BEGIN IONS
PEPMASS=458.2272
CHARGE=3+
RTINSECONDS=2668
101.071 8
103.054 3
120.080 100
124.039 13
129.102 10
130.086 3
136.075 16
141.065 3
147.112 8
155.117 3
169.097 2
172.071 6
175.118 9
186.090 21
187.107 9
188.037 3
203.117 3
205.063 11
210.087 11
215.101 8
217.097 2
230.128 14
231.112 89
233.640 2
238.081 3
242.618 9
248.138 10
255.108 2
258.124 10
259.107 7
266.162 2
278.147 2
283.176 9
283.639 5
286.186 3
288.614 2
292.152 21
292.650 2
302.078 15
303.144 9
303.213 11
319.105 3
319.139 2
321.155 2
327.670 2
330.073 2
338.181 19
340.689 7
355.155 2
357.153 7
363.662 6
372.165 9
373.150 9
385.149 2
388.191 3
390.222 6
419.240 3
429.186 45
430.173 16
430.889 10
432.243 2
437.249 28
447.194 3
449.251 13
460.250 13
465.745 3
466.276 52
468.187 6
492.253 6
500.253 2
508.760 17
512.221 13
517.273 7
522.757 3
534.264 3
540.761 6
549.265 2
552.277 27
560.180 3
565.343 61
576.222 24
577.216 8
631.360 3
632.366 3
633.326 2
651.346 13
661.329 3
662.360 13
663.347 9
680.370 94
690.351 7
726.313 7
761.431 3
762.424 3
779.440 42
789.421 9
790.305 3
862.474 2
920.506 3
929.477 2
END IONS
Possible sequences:
  QFNGM[+15.9949]VDVYRK (0.99)
Elemental formula: C60H93N17O18S | Calculated mass: 1371.6605 Da | Error: -0.5 ppm | Bond coverage: 9 of 10 | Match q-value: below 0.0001 | Source protein: ADP/ATP translocase (MEDL_43957, A0A8S3TBB4) | Protein positions: 177-187 | Organism: Mytilus edulis
Matched peaks: 147.11 -> y1 | 303.21 -> y2 | 466.28 -> y3 | 233.64 -> y3^2+ | 565.34 -> y4 | 283.18 -> y4^2+ | 680.37 -> y5 | 340.69 -> y5^2+ | 779.44 -> y6 | 390.22 -> y6^2+ | 492.25 -> y8^2+ | 549.27 -> y9^2+ | 447.19 -> b4 | 129.10 -> y1-H2O | 130.09 -> y1-NH3 | 286.19 -> y2-NH3 | 449.25 -> y3-NH3 | 662.36 -> y5-H2O | 663.35 -> y5-NH3 | 761.43 -> y6-H2O | 862.47 -> y7-CH4SO | 460.25 -> y8-CH4SO^2+ | 517.27 -> y9-CH4SO^2+ | 540.76 -> y9-NH3^2+ | 258.12 -> b2-H2O | 259.11 -> b2-NH3 | 372.17 -> b3-H2O | 373.15 -> b3-NH3 | 429.19 -> b4-H2O | 430.17 -> b4-NH3 | 576.22 -> b5-H2O | 101.07 -> a1 | 248.14 -> a2 | 172.07 -> int. NG | 187.11 -> int. VD-CO | 205.06 -> int. GM[+15.9949] | 215.10 -> int. VD | 319.11 -> int. NGM[+15.9949] | 319.14 -> int. FNG | 419.24 -> int. VYR | 534.26 -> int. DVYR | 120.08 -> immonium F | 136.08 -> immonium Y

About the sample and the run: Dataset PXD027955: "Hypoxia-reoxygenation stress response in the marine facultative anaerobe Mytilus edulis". Taxon: Mytilus edulis. The proteins were cleaved with trypsin. Measurements were performed with Q Exactive as the instrument.